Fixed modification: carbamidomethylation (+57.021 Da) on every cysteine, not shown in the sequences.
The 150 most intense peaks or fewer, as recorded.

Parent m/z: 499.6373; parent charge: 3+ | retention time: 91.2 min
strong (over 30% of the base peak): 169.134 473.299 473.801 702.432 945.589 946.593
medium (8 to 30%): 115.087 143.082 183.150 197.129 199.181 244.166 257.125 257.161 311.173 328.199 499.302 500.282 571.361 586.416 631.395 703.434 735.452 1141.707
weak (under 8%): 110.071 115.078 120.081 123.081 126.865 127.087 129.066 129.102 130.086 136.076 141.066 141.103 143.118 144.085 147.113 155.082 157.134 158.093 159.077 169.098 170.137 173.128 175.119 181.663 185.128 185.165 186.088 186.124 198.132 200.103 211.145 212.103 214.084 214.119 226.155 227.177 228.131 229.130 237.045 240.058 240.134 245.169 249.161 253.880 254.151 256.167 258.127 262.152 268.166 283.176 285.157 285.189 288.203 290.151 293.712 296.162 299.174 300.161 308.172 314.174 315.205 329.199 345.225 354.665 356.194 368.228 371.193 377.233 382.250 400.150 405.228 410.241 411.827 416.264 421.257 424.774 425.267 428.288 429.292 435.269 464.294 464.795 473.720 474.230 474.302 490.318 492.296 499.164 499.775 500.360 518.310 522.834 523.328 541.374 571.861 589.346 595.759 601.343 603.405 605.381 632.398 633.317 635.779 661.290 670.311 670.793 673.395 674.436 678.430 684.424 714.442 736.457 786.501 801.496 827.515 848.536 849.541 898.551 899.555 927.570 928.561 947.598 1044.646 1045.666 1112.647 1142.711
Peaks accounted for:
mz,ion
473.299,y9^2
945.589,y9
473.801,y9^2 M+1
169.134,int(VP-CO)
946.593,y9 M+1
197.129,int(VP)
735.452,y7
328.199,a5
115.087,a2
244.166,y2
257.125,b4
1141.707,y11
311.173,int(GGVP)
631.395,int(PLGHLL)
571.361,y11^2
183.150,int(PL-CO)
143.082,b2
199.181,int(LL-CO)
285.157,int(AGGV)
129.102,y1-H2O
848.536,y8
518.310,int(PLGHL)
1142.711,y11 M+1
736.457,y7 M+1
186.088,int(AGG)
356.194,b5
211.145,int(PL)
424.774,y8^2
474.302,y9^2 M+2
229.130,a4
315.205,y3
678.430,y6
571.861,y11^2 M+1
849.541,y8 M+1
214.119,int(GGV)
541.374,y5
268.166,int(PLG)
947.598,y9 M+2
522.834,y10^2
147.113,y1
428.288,y4
254.151,int(GVP)
226.155,y2-H2O
632.398,int(PLGHLL) M+1
170.137,int(VP-CO) M+1
405.228,int(PLGH)
368.228,y7^2
200.103,b3
329.199,a5 M+1
601.343,int(PVPLGH)
308.172,int(LGH)
258.127,b4 M+1
227.177,int(LL)
157.134,int(LA-CO)
245.169,y2 M+1
198.132,int(VP) M+1
421.257,int(LGHL)
435.269,int(HLLA)
928.561,y9-NH3
144.085,b2 M+1
169.098,int(AP)
141.103,int(AP-CO)
429.292,y4 M+1
130.086,y1-NH3
185.128,int(LA)
110.071,imm. H
129.066,int(AG)
Rank 1: AAGGVPVPLGHLLAPK, probability 99%
Modified residues: none
Bonds covered: 14 of 15
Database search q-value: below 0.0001
Protein match: GDSL-like esterase Rv1075c (Rv1075c, O53423)
Protein positions: 217-232
Observed mass: 1495.890 Da
Order not shown by the fragments: none

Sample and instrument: Sampled organism(s): Mycobacterium tuberculosis H37Rv. The proteins had been digested by trypsin. The peptides were measured on Orbitrap Eclipse.